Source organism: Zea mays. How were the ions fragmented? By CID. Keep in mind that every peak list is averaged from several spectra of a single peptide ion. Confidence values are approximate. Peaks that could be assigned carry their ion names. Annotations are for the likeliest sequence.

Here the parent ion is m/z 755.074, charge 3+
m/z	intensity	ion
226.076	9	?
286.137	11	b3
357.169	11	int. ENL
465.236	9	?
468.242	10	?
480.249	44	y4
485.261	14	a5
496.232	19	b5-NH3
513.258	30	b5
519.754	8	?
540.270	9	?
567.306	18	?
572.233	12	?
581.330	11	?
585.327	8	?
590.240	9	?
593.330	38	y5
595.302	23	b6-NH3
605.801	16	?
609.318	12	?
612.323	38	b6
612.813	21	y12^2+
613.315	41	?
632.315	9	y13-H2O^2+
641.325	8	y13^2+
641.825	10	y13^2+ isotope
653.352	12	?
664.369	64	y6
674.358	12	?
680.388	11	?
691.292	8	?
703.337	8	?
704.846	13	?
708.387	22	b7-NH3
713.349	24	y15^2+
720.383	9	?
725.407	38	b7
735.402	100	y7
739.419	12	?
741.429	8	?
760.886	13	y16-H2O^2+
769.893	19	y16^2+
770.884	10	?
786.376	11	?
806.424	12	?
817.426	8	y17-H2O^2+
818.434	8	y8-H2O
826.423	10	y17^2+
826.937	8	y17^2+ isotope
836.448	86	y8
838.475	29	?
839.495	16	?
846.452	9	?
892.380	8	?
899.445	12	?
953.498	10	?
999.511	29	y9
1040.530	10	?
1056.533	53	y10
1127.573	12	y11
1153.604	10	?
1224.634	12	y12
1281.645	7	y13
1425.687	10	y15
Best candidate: GVENLVIIGSGPAGYTAAIYAAR
Probability correct: 99%
Modified residues: none
Chemical formula: C102H163N27O31
Calculated monoisotopic mass: 2262.2008 Da
Bond coverage: 15 of 22
Order not fixed by the main ion series: G1-E3, N4-L5, G9-S10, Y20-R23